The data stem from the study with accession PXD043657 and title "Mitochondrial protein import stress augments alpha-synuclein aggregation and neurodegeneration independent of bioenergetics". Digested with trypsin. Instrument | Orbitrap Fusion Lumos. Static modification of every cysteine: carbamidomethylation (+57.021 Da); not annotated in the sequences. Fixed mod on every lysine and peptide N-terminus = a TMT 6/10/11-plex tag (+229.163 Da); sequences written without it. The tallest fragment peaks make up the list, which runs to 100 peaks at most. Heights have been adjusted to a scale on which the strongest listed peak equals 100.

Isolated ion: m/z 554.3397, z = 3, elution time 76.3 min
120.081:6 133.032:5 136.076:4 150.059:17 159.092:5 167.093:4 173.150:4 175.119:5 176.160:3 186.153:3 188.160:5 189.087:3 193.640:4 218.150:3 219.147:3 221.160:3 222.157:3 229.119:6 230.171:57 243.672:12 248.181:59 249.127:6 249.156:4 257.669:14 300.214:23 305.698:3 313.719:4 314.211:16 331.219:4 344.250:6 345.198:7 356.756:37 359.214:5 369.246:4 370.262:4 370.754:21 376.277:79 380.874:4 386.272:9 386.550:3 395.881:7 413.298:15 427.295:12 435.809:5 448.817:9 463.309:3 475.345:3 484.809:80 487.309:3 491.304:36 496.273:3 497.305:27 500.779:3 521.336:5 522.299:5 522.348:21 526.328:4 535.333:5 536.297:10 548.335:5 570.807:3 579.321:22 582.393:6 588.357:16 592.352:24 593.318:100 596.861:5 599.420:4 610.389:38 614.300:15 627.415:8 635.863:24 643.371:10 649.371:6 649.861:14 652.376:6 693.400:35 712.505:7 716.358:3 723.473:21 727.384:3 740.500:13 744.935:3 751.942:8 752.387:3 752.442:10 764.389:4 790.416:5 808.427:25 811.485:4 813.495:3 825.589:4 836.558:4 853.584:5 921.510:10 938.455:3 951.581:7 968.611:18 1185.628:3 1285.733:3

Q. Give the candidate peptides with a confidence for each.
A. RQLLLDTTDK (0.99)

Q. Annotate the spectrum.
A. 484.809 [b6^2+]; 376.277 [y1]; 230.171 [cleaved tag]; 610.389 [b3-NH3]; 491.304 [y2]; 693.400 [y4]; 497.305 [b2-NH3]; 808.427 [y5]; 592.352 [y3]; 370.754 [b4^2+]; 723.473 [b4-NH3]; 968.611 [b6]; 314.211 [b3^2+]; 257.669 [b2^2+]; 740.500 [b4]; 427.295 [b5^2+]; 921.510 [y6]; 643.371 [b9^2+]; 386.272 [b1]; 627.415 [b3]; 712.505 [a4]; 951.581 [b6-NH3]; 229.119 [internal LD]; 548.335 [precursor-H2O^3+]; 853.584 [b5]; 535.333 [b7^2+]; 790.416 [y5-H2O]; 836.558 [b5-NH3]; 193.640 [b1^2+]; 526.328 [b7-H2O^2+]; 599.420 [a3]; 249.156 [b2-NH3^2+]; 825.589 [a5]; 1285.733 [b9]; 305.698 [b3-NH3^2+]

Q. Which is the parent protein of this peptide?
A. Spectrin beta chain (Sptbn2, Q68FG2), residues 1900 to 1909.